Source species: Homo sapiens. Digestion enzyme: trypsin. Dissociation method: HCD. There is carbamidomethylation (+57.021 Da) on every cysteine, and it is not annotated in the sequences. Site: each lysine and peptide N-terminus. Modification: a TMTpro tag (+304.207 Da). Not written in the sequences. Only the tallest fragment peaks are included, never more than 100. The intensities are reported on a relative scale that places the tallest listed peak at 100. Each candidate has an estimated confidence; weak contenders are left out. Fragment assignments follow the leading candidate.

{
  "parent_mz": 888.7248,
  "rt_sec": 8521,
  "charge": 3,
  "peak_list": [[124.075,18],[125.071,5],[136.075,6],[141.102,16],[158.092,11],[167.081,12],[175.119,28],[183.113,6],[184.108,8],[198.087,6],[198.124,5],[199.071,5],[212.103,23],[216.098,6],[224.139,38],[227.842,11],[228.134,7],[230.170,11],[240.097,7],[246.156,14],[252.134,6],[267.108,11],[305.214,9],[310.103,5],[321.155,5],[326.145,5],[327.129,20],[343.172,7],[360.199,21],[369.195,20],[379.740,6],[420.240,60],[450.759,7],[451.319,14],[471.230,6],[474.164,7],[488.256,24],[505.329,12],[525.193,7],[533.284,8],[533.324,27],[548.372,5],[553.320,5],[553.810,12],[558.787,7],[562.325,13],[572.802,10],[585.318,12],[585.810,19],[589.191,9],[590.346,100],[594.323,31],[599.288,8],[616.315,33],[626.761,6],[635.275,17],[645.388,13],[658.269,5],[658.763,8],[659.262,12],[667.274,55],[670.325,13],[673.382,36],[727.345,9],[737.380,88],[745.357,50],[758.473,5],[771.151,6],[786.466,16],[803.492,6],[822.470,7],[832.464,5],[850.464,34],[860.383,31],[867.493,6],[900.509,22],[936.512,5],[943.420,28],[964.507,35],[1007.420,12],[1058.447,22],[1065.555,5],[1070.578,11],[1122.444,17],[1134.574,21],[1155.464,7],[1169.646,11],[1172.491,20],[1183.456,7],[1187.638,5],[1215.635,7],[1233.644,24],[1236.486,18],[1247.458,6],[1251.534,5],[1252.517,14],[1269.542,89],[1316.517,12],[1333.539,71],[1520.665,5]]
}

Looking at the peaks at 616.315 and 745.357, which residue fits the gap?
It works out to 129.042, which fits glutamate (E) (residue mass 129.043).

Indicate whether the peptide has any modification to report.
Yes. On the peptide: oxidation on M4, phosphorylation on S8 and oxidation on M13.

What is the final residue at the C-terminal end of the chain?
Residue: arginine (R).

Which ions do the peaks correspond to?
175.119 is y1, 246.156 is y2, 360.199 is y3, 488.256 is y4, 616.315 is y5, 745.357 is y6, 860.383 is y7, 1007.420 is y8, 1122.444 is y9, 1236.486 is y10, 1333.539 is y11, 667.274 is y11^2, 420.240 is b1, 533.324 is b2, 590.346 is b3, 737.380 is b4, 850.464 is b5, 964.507 is b6, 1065.555 is b7, 158.092 is y1-NH3, 343.172 is y3-NH3, 471.230 is y4-NH3, 599.288 is y5-NH3, 727.345 is y6-H2O, 943.420 is y8-CH4SO, 1058.447 is y9-CH4SO, 1172.491 is y10-CH4SO, 1269.542 is y11-CH4SO, 1316.517 is y11-NH3, 635.275 is y11-CH4SO^2, 658.269 is y11-H2O^2, 658.763 is y11-NH3^2, 673.382 is b4-CH4SO, 786.466 is b5-CH4SO, 900.509 is b6-CH4SO, 1134.574 is b8-H3PO4, 1233.644 is b9-H3PO4, 505.329 is a2, 822.470 is a5, 936.512 is a6, 184.108 is internal PN-CO, 198.087 is internal NT-H2O, 212.103 is internal PN, 216.098 is internal NT, 228.134 is internal LN, 327.129 is internal PND, 474.164 is internal PNDM(+15.99), 589.191 is internal PNDM(+15.99)D, 305.214 is tag ion, 659.262 is y11-NH3^2 M+1

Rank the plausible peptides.
* DIGM(+15.99)LNTS(+79.97)VPNDM(+15.99)DEQQNAR, probability 0.98